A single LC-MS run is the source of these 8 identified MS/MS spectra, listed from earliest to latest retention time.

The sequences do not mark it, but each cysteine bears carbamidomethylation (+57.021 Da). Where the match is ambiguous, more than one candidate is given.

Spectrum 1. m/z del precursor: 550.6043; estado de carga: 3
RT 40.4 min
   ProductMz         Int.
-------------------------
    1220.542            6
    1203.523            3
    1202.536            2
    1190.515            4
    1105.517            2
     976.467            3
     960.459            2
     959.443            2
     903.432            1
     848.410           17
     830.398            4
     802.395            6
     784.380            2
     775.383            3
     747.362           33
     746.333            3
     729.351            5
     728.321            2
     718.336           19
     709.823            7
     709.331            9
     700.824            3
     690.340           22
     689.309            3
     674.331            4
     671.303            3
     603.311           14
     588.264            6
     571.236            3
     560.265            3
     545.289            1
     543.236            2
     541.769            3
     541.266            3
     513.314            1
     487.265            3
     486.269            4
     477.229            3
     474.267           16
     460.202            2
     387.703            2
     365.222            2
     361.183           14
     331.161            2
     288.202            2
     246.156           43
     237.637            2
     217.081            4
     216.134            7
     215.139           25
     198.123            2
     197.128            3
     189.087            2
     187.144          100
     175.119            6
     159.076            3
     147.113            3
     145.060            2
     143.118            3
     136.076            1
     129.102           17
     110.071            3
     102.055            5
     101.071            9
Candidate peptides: {"TLSKDEQTGSEIDAR": "very strong, 99%"}
Chemical formula: C66H112N20O29 | Error: +0.4 ppm | Intensity explained: 83% | Cleavages seen: 12 of 14 | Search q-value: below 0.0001
Assigned peaks: 187.144 -> a2 | 246.156 -> y2 | 747.362 -> y7 | 215.139 -> b2 | 690.340 -> y6 | 718.336 -> y13^2+ | 848.410 -> y8 | 474.267 -> y4 | 603.311 -> y5 | 361.183 -> y3 | 101.071 -> imm Q | 709.331 -> y13-H2O^2+ | 216.134 -> int SK | 709.823 -> y13-NH3^2+ | 1220.542 -> y11 | 802.395 -> b7 | 175.119 -> y1 | 102.055 -> imm E | 729.351 -> y7-H2O | 674.331 -> b6 | 217.081 -> int SE | 830.398 -> y8-H2O | 976.467 -> y9 | 159.076 -> int TG | 197.128 -> b2-H2O | 331.161 -> int SKD | 1202.536 -> y11-H2O | 460.202 -> int SKDE | 960.459 -> b9 | 198.123 -> int SK-H2O | 784.380 -> b7-H2O | 1105.517 -> y10 | 959.443 -> y9-NH3 | 145.060 -> int GS | 189.087 -> int SE-CO | 237.637 -> y4^2+ | 545.289 -> b5 | 903.432 -> b8

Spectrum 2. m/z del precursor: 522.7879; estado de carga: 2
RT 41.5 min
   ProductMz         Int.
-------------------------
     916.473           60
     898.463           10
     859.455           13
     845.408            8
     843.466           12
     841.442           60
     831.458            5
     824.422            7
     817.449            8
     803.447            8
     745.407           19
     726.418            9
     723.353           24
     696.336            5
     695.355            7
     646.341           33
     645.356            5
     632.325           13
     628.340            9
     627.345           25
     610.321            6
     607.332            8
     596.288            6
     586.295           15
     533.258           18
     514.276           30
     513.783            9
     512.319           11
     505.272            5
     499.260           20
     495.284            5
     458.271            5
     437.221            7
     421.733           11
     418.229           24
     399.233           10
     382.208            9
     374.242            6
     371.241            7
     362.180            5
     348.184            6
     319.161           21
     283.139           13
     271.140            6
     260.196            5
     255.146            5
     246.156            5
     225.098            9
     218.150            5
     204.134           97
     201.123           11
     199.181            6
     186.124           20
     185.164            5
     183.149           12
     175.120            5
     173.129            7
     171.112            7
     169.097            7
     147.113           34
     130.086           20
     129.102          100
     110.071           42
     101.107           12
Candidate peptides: {"KGNVLDVDGK": "very strong, 99%"}
Chemical formula: C44H77N13O16 | Error: +0.1 ppm | Intensity explained: 68% | Cleavages seen: 9 of 9 | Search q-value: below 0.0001
Assigned peaks: 129.102 -> y1-H2O | 204.134 -> y2 | 841.442 -> b8 | 916.473 -> y9 | 147.113 -> y1 | 646.341 -> y6 | 514.276 -> prec-NH3^2+ | 627.345 -> b6 | 418.229 -> y4 | 319.161 -> y3 | 186.124 -> b2 | 130.086 -> y1-NH3 | 745.407 -> y7 | 533.258 -> y5 | 859.455 -> y8 | 283.139 -> b3-NH3 | 101.107 -> a1 | 512.319 -> b5 | 898.463 -> b9 | 399.233 -> b4 | 726.418 -> b7 | 382.208 -> b4-NH3 | 513.783 -> prec-H2O^2+ | 824.422 -> b8-NH3 | 371.241 -> a4 | 169.097 -> b2-NH3 | 610.321 -> b6-NH3 | 271.140 -> int GNV
Probably co-isolated: RLNDSHPIEEVGAK/3 at m/z 522.27, with 218.150 -> y2 | 374.242 -> y4 | 499.260 -> b4 | 586.295 -> b5 | 632.325 -> y6 | 723.353 -> b6

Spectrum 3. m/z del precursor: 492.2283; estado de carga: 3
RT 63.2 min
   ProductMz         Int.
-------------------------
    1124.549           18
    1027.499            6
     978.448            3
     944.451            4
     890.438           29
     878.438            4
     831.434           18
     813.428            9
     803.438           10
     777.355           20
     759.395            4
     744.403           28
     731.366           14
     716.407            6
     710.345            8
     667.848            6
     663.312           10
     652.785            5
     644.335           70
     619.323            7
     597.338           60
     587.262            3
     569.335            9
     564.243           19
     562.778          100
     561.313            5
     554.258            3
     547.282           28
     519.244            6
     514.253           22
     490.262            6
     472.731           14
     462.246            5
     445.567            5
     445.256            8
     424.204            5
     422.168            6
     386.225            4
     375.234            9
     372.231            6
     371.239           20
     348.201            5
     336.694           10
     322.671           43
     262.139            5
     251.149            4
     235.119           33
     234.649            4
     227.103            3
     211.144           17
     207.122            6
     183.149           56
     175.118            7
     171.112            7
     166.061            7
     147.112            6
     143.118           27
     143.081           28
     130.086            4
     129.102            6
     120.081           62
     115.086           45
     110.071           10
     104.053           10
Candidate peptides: {"GLMNDPHLDGSYR": "strong, 90%"}
Chemical formula: C62H95N19O21S | Error: -2.7 ppm | Intensity explained: 10% | Cleavages seen: 6 of 12 | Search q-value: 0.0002
Assigned peaks: 143.118 -> a2 | 472.731 -> y8^2+ | 110.071 -> imm H | 104.053 -> imm M | 710.345 -> y6 | 171.112 -> b2 | 175.118 -> y1 | 424.204 -> y7^2+ | 652.785 -> y11^2+ | 944.451 -> y8 | 587.262 -> y10^2+
Probably co-isolated: AAPIPHLNVAACDK/3 at m/z 492.92, with 143.081 -> b2 | 147.112 -> y1 | 262.139 -> y2 | 422.168 -> y3 | 564.243 -> y5 | 663.312 -> y6 | 777.355 -> y7 | 890.438 -> y8 | 1027.499 -> y9 | 1124.549 -> y10

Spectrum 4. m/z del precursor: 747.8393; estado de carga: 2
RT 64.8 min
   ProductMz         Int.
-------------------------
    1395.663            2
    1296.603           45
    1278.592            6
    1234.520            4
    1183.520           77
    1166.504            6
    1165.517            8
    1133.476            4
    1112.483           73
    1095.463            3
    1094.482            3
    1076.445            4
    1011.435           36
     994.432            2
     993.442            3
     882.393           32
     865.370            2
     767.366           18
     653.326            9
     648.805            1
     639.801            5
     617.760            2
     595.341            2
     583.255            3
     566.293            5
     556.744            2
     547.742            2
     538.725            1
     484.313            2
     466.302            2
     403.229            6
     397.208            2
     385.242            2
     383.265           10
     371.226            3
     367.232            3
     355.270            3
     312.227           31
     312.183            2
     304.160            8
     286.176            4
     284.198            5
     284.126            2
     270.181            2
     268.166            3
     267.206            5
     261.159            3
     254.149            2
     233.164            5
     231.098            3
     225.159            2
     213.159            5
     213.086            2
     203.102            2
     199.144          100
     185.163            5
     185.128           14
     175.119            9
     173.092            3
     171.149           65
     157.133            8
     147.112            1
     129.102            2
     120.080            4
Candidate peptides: {"FLTGPDDASFCHK": "strong, 90%"}
Chemical formula: C66H95N17O21S | Error: +2.1 ppm | Intensity explained: 4% | Cleavages seen: 3 of 12 | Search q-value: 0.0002
Assigned peaks: 233.164 -> a2 | 1234.520 -> y11 | 120.080 -> imm F | 1076.445 -> y9 | 261.159 -> b2 | 129.102 -> y1-H2O | 617.760 -> y11^2+ | 147.112 -> y1 | 538.725 -> y9^2+
Probably co-isolated: VVIATEDNSYVER/2 at m/z 747.87, with 175.119 -> y1 | 199.144 -> b2 | 304.160 -> y2 | 312.227 -> b3 | 383.265 -> b4 | 403.229 -> y3 | 484.313 -> b5 | 566.293 -> y4 | 653.326 -> y5 | 767.366 -> y6 | 882.393 -> y7 | 1011.435 -> y8 | 1112.483 -> y9 | 1183.520 -> y10 | 1296.603 -> y11 | 1395.663 -> y12

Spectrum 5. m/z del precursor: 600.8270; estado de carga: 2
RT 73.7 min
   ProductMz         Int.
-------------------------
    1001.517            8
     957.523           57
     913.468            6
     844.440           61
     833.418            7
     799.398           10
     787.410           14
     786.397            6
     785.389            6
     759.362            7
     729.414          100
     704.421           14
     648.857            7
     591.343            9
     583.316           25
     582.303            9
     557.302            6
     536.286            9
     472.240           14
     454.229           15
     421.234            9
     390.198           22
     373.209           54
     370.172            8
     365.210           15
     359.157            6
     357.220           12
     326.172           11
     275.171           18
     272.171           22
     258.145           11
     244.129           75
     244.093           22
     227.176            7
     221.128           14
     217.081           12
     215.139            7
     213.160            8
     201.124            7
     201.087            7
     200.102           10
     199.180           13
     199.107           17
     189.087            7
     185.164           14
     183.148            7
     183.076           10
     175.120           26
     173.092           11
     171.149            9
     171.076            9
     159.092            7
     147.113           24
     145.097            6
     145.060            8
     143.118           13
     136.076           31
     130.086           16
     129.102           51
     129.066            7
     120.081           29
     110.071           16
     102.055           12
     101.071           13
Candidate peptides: {"SGVLDPEAATLK": "very strong, 99%"}
Chemical formula: C52H89N13O19 | Error: -0.3 ppm | Intensity explained: 42% | Cleavages seen: 5 of 11 | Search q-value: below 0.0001
Assigned peaks: 729.414 -> y7 | 244.129 -> b3 | 844.440 -> y8 | 957.523 -> y9 | 129.102 -> y1-H2O | 147.113 -> y1 | 130.086 -> y1-NH3 | 454.229 -> b5-H2O | 365.210 -> y7^2+ | 472.240 -> b5 | 102.055 -> imm E | 326.172 -> int LDP | 145.060 -> b2

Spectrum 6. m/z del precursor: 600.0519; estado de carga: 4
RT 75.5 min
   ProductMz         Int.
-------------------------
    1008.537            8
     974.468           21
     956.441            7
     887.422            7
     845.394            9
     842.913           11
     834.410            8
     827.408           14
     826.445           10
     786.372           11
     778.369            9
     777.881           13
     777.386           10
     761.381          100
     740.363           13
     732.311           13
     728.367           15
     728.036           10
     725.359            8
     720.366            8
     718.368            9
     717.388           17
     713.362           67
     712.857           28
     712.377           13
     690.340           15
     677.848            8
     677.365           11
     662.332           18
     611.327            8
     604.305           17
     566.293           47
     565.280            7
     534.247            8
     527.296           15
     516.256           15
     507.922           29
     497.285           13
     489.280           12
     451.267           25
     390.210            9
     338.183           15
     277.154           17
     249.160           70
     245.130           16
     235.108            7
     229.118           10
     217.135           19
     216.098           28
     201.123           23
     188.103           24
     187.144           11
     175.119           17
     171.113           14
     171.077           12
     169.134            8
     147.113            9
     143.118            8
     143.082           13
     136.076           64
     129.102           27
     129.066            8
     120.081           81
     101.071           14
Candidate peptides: {"NTLTADKNENRQDALFDIYR": "strong, 90%"}
Chemical formula: C102H161N31O36 | Error: +2.7 ppm | Intensity explained: 50% | Cleavages seen: 9 of 19 | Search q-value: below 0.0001
Assigned peaks: 761.381 -> y12-H2O^2+ | 120.081 -> imm F | 713.362 -> y5 | 136.076 -> imm Y | 566.293 -> y4 | 216.098 -> b2 | 451.267 -> y3 | 188.103 -> a2 | 201.123 -> int DI-CO | 175.119 -> y1 | 728.367 -> y18^3+ isotope | 690.340 -> y17^3+ | 338.183 -> y2 | 827.408 -> y13^2+ | 101.071 -> imm Q | 842.913 -> b15^2+ | 786.372 -> b14^2+ | 728.036 -> y18^3+ | 826.445 -> y6 | 229.118 -> int DI | 834.410 -> b15-NH3^2+
Probably co-isolated: LYPTADEYKLDVASGR/3 at m/z 599.97, with 277.154 -> b2 | 390.210 -> y4 | 489.280 -> y5 | 604.305 -> y6 | 717.388 -> y7

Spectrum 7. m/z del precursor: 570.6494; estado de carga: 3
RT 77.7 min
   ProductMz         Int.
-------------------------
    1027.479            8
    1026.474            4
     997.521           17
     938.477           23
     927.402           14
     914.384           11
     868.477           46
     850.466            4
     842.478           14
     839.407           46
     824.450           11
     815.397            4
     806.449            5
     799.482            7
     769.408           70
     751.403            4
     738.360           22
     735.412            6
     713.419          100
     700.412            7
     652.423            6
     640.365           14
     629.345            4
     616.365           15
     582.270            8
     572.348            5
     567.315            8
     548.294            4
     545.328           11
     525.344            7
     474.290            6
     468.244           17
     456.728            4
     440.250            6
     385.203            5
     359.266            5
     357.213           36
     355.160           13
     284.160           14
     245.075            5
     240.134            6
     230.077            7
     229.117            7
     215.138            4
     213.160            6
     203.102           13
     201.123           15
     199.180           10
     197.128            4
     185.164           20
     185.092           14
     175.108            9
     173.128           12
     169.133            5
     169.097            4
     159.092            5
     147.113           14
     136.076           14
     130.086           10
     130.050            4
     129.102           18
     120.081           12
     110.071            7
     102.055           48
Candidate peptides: {"KPVSIDEVEPAADIVK": "very strong, 99%"}
Chemical formula: C76H128N18O26 | Error: +1.0 ppm | Intensity explained: 65% | Cleavages seen: 10 of 15 | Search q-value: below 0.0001
Assigned peaks: 713.419 -> y7 | 769.408 -> b7 | 102.055 -> imm E | 868.477 -> b8 | 357.213 -> y7^2+ | 185.164 -> int IV-CO | 129.102 -> y1-H2O | 468.244 -> int PAADI | 997.521 -> b9 | 616.365 -> y6 | 201.123 -> int SI | 147.113 -> y1 | 284.160 -> int PVS | 640.365 -> b6 | 355.160 -> int PAAD | 173.128 -> int SI-CO | 824.450 -> y8-H2O | 545.328 -> y5 | 130.086 -> y1-NH3 | 567.315 -> int PAADIV | 525.344 -> b5 | 229.117 -> int ID | 213.160 -> int IV | 240.134 -> int PAA | 474.290 -> y4 | 245.075 -> int DE | 169.133 -> int PV-CO | 359.266 -> y3 | 850.466 -> b8-H2O | 169.097 -> int PA | 197.128 -> int PV | 751.403 -> b7-H2O

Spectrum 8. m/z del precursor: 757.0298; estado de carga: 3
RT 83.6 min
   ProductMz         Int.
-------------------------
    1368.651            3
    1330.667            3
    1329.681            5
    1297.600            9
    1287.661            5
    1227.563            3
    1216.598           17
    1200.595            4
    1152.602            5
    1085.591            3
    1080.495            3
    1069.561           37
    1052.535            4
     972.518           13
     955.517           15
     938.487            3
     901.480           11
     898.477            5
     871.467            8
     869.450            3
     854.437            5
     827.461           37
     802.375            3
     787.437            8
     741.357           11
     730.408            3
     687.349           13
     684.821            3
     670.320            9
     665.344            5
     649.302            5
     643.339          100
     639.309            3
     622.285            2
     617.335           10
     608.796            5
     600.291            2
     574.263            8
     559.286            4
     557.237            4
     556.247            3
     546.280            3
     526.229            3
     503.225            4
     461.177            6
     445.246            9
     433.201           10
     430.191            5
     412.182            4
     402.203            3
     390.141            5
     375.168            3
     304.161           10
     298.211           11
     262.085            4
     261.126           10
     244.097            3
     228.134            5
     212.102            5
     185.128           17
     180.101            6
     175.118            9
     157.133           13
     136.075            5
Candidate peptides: {"NPAENIYVAPDDTISIDHER": "strong, 90%"}
Chemical formula: C97H149N27O36 | Error: +0.8 ppm | Intensity explained: 13% | Cleavages seen: 11 of 19 | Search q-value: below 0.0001
Assigned peaks: 304.161 -> y2 | 1297.600 -> y11 | 175.118 -> y1 | 212.102 -> b2 | 136.075 -> imm Y | 649.302 -> y11^2+ | 412.182 -> b4 | 639.309 -> b6 | 802.375 -> b7 | 1368.651 -> y12 | 556.247 -> y4 | 526.229 -> b5 | 869.450 -> y7 | 684.821 -> y12^2+ | 622.285 -> b6-NH3
Probably co-isolated: AIIM(+15.99)NQALPIEER/2 at m/z 757.40, with 185.128 -> b2 | 298.211 -> b3 | 433.201 -> y3 | 445.246 -> b4 | 559.286 -> b5 | 643.339 -> y5 | 687.349 -> b6 | 827.461 -> y7 | 871.467 -> b8 | 955.517 -> y8 | 1069.561 -> y9 | 1216.598 -> y10 | 1329.681 -> y11

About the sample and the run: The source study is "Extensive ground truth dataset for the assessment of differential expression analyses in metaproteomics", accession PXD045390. The digest was prepared with trypsin. Instrument: Orbitrap Exploris 480; fragmentation: HCD.